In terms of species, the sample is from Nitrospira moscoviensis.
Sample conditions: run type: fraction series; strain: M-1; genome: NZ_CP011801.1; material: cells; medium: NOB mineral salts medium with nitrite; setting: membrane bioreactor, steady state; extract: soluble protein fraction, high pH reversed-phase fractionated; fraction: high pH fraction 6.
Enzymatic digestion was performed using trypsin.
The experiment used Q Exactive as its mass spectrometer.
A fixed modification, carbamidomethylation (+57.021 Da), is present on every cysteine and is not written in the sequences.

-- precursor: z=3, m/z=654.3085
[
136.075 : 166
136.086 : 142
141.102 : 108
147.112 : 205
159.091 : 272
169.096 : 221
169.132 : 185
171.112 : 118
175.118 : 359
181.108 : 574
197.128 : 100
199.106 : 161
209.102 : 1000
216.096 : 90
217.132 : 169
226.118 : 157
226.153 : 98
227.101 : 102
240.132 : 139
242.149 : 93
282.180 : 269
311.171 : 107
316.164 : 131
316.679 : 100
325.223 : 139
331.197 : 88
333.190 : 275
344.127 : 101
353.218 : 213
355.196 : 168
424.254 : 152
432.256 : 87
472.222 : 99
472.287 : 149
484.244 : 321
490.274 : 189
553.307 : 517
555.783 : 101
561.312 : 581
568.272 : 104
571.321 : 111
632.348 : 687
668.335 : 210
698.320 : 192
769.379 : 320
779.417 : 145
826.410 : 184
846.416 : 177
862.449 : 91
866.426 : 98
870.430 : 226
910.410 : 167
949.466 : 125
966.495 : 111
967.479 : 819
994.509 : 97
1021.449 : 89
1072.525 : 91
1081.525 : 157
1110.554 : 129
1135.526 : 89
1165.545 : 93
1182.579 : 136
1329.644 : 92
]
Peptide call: KPEKPMDPQAMM[Oxidation]EVWK, 45%; else KPEKPMDPQAM[Oxidation]MEVWK, 45%
Taxon: Nitrospira moscoviensis
Ion assignments, assuming the first: y1 at 147.112, imm W at 159.091, b3-H2O²⁺ at 169.096, b2 at 226.153, b4²⁺ at 242.149, y2-NH3 at 316.164, y2 at 333.190, int PMD at 344.127, b3 at 355.196, y3 at 432.256, int KPMD at 472.222, y9²⁺ at 568.272, int PEKPMD at 698.320, b7 at 826.410, y7-CH4SO at 846.416, y7 at 910.410, y8-NH3 at 1021.449, y9 at 1135.526